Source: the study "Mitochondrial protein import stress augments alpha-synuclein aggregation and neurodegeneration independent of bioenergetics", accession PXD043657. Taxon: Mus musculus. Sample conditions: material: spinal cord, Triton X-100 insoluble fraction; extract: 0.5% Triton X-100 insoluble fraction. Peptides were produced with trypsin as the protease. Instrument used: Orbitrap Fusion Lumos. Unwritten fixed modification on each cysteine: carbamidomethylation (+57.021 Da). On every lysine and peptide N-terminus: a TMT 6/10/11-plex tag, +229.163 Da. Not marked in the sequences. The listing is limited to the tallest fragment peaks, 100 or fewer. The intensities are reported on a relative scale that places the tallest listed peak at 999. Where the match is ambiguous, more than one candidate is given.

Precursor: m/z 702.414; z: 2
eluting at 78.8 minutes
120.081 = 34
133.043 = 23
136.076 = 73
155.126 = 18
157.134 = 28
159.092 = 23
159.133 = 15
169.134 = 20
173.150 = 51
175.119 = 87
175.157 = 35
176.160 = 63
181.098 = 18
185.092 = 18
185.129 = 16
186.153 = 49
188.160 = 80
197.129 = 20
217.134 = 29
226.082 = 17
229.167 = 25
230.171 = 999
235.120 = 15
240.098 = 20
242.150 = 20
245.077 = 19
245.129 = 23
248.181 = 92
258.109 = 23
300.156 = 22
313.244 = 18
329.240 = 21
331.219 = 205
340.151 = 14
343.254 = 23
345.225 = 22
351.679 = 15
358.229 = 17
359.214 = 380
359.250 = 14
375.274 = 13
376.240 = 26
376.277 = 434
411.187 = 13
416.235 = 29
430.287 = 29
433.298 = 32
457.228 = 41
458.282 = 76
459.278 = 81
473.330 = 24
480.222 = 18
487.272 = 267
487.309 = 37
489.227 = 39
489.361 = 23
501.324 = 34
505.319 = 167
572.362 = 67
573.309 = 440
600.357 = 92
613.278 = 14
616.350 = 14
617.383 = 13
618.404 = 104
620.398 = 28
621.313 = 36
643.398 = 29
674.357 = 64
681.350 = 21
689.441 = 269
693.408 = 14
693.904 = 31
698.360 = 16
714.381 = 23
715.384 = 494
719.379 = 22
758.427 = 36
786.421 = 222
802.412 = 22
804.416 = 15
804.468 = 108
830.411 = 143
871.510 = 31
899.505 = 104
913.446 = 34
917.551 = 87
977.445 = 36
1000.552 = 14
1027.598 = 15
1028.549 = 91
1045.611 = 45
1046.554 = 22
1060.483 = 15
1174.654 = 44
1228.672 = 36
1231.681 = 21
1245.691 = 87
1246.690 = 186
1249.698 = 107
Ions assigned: 376.277: y1 +K, 505.319: y2 +E, 618.404: y3 +L, 689.441: y4 +A, 345.225: y4 2+, 804.468: y5 +D, 917.551: y6 +L, 459.278: y6 2+, 1045.611: y7 +Q, 359.214: b1 +E, 487.272: b2 +Q, 600.357: b3 +L, 715.384: b4 +D, 786.421: b5 +A, 899.505: b6 +L, 1028.549: b7 +E, 359.250: y1-NH3, 487.309: y2-H2O, 1027.598: y7-H2O, 698.360: b4-NH3, 331.219: a1, 572.362: a3, 758.427: a5, 871.510: a6, 1000.552: a7, 693.408: precursor-H2O 2+, 693.904: precursor-NH3 2+, 157.134: int AL-CO, 185.129: int AL, 242.150: int QL, 300.156: int LDA, 230.171: intact tag
Best candidate: EQLDALEK
How sure: 99%
Mods: only the fixed ones | Formula: C56[13C]8H108N12[15N]2O20 | Monoisotopic mass: 1402.8073 Da | Bonds covered: 7 of 7 | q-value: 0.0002 | Measured neutral mass: 1402.813 Da